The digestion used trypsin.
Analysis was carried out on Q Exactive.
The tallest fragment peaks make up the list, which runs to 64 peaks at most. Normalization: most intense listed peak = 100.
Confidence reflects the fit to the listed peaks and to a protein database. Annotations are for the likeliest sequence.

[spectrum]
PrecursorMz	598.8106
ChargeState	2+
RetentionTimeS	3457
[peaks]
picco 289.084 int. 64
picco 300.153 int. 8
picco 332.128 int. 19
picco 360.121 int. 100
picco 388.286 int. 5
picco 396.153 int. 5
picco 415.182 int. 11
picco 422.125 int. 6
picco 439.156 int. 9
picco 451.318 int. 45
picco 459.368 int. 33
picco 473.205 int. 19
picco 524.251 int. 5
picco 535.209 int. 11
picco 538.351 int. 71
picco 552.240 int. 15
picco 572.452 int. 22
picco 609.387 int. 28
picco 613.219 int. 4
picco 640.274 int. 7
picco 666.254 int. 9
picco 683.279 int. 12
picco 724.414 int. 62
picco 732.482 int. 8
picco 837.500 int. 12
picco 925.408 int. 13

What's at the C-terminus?
Lysine, i.e. K.

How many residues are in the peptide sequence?
Number of residues: 8.

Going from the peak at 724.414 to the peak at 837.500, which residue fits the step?
Gap: 113.086 | Match: leucine or isoleucine (L/I) | Residue mass: 113.084

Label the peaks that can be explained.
{"b2": 289.084, "internal-DAL": 300.153, "a3": 332.128, "b3": 360.121, "internal-DALD": 415.182, "y1": 451.318, "b4": 473.205, "y2": 538.351, "y3": 609.387, "y4": 724.414, "y5": 837.500}

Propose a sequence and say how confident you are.
[Acetyl]-MDALDASK[TMTpro]
Match confidence: secure

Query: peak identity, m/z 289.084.
The annotation at m/z 289.084 is b2, which stands for the first 2 residues (MD), charge 1+.

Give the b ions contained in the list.
b2, b3 and b4.